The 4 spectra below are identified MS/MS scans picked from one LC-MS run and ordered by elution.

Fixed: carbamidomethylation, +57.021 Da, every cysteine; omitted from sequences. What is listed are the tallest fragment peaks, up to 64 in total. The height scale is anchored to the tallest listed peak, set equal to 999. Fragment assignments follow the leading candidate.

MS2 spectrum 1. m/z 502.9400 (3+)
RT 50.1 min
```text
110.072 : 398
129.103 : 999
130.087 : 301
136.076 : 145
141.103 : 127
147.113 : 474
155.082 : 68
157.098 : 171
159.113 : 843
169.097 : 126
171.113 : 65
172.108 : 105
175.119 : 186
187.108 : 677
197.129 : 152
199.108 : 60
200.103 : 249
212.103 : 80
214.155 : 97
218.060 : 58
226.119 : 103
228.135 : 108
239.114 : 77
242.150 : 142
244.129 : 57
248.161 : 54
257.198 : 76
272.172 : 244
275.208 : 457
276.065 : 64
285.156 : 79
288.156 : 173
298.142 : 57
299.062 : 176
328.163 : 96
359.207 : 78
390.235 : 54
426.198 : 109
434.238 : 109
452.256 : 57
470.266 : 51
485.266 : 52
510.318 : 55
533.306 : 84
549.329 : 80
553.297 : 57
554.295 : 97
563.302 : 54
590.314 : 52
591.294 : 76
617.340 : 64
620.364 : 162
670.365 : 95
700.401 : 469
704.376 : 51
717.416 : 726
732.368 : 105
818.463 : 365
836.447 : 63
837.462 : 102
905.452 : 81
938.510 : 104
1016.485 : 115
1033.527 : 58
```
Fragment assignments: imm. H at 110.072; y1-H2O+ at 129.103; y1-NH3+ at 130.087; y1+ at 147.113; a2+ at 172.108; y3-NH3++ at 187.108; b2+ at 200.103; y2-H2O+ at 257.198; y2+ at 275.208; b3+ at 328.163; y3+ at 390.235; int PNVD at 426.198; int PNVDK at 554.295; y6+ at 700.401; y7+ at 837.462; y8+ at 938.510
Best hit: [Carbamyl]-GVQLQTHPNVDKK
Probability correct: 99%
Formula: C64H107N21O21
Monoisotopic mass: 1505.7950 Da
Intensity explained: 43%
Backbone bonds with an ion: 8 of 12

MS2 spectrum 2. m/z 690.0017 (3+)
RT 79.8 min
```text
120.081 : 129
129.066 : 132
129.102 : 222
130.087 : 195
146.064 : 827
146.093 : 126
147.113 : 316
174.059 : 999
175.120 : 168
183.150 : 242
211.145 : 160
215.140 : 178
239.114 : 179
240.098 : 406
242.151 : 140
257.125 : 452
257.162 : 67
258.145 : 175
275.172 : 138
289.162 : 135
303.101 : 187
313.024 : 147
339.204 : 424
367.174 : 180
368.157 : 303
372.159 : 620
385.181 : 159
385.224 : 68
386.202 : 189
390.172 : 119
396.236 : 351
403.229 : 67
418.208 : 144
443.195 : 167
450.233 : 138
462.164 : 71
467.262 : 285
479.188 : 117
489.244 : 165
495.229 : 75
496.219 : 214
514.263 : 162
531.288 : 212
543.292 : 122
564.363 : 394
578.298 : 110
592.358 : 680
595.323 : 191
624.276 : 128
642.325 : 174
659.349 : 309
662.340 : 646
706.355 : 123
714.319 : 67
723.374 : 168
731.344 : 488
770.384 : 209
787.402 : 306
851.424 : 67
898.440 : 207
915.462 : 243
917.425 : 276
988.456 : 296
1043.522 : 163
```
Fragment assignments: y1-H2O+ at 129.102; y1-NH3+ at 130.087; a1+ at 146.064; y1+ at 147.113; b1+ at 174.059; y2-H2O+ at 257.162; y2-NH3+ at 258.145; y2+ at 275.172; b2+ at 303.101; int PLQ at 339.204; a3+ at 372.159; int QQQ at 385.181; y3-NH3+ at 386.202; y3+ at 403.229; int PLQQ at 467.262; b4-H2O+ at 495.229; y4-NH3+ at 514.263; y4+ at 531.288; int PLQQQ at 595.323; b5-NH3+ at 624.276; y5-NH3+ at 642.325; y5+ at 659.349; int PLQQQQ at 723.374; y6-NH3+ at 770.384; y6+ at 787.402; y7-NH3+ at 898.440; y7+ at 915.462; y8+ at 1043.522
Best hit: [Acetyl]-MEPLQQQQQQQQQQQK
Probability correct: 99%
Formula: C84H138N28O31S
Monoisotopic mass: 2066.9804 Da
Intensity explained: 48%
Backbone bonds with an ion: 10 of 15
Likely interfering peptide: ELM[Oxidation]AWNQAENR (2+), giving y1+ at 175.120; y2+ at 289.162; b3+ at 390.172; y4+ at 489.244; y6+ at 731.344; y7+ at 917.425; y8+ at 988.456

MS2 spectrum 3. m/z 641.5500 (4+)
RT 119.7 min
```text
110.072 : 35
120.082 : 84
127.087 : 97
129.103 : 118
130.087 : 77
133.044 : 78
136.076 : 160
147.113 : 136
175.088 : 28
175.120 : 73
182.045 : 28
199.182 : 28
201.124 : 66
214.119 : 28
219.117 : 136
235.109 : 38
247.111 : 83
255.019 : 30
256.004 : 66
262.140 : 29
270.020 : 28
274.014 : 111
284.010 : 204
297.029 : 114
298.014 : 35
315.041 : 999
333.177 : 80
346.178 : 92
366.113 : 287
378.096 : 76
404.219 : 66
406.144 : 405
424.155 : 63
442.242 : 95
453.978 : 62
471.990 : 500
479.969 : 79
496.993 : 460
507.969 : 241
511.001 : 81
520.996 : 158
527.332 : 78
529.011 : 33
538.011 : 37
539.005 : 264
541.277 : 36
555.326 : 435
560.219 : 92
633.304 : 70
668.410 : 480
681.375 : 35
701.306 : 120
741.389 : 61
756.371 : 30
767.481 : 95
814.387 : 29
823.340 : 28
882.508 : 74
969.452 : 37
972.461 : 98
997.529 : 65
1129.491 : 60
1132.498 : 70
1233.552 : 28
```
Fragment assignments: imm. H at 110.072; y1-H2O+ at 129.103; y1-NH3+ at 130.087; imm. C(cam) at 133.044; y1+ at 147.113; y2+ at 262.140; y3+ at 333.177; int DDM[Oxidation] at 378.096; y4+ at 404.219; b4+ at 442.242; a5+ at 527.332; y5+ at 541.277; b5+ at 555.326; b6+ at 668.410; y6+ at 701.306; b7+ at 767.481; y7+ at 814.387; b8+ at 882.508; y9+ at 972.461; b9+ at 997.529; y10+ at 1132.498; y11+ at 1233.552
Best hit: DRVAILVDDM[Oxidation]ADTCGTICHAADK
Probability correct: 99%
Formula: C103H171N31O39S3
Monoisotopic mass: 2562.1513 Da
Intensity explained: 30%
Backbone bonds with an ion: 16 of 22

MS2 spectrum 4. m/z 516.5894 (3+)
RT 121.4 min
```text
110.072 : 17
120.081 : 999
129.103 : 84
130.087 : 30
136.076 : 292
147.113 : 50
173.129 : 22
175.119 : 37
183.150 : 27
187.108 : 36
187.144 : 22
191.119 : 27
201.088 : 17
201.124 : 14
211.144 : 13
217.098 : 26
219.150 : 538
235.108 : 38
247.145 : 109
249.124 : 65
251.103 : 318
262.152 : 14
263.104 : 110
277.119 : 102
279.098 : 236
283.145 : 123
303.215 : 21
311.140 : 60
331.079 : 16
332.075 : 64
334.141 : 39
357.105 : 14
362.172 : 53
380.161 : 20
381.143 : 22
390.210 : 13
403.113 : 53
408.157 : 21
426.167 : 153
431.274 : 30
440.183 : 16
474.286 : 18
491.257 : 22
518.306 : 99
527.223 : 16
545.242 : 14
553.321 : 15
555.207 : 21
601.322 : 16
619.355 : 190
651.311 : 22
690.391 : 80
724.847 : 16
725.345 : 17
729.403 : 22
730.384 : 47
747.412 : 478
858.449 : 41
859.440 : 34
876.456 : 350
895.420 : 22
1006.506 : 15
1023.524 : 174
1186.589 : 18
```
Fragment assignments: imm. F at 120.081; y1-H2O+ at 129.103; y1-NH3+ at 130.087; imm. Y at 136.076; y1+ at 147.113; a2+ at 219.150; int FD-CO at 235.108; b2+ at 247.145; int FE-CO at 249.124; int DY-CO at 251.103; int FD at 263.104; int FE at 277.119; int DY at 279.098; int YF-CO at 283.145; y2+ at 303.215; int YF at 311.140; int FEG at 334.141; b3+ at 362.172; int FDY at 426.167; y3+ at 431.274; int YFE at 440.183; y4+ at 518.306; int DYFE at 555.207; y5+ at 619.355; y11++ at 651.311; y6+ at 690.391; y12++ at 724.847; y12++ 13C at 725.345; y7-H2O+ at 729.403; y7-NH3+ at 730.384; y7+ at 747.412; y8-H2O+ at 858.449; y8+ at 876.456; y9-NH3+ at 1006.506; y9+ at 1023.524; y10+ at 1186.589
Best hit: VFDYFEGATSQRK
Probability correct: 99%
Formula: C70H102N18O22
Monoisotopic mass: 1546.7416 Da
Intensity explained: 89%
Backbone bonds with an ion: 12 of 12

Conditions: Species of origin: Homo sapiens. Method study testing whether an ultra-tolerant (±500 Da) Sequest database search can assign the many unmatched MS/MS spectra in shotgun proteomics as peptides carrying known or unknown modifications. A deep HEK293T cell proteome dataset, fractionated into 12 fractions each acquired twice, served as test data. Sample details: strain: HEK293T; material: cells; method: Q Exactive, data-dependent MS/MS. Enzymatic digestion was performed using trypsin. The peptide ions were fragmented by HCD.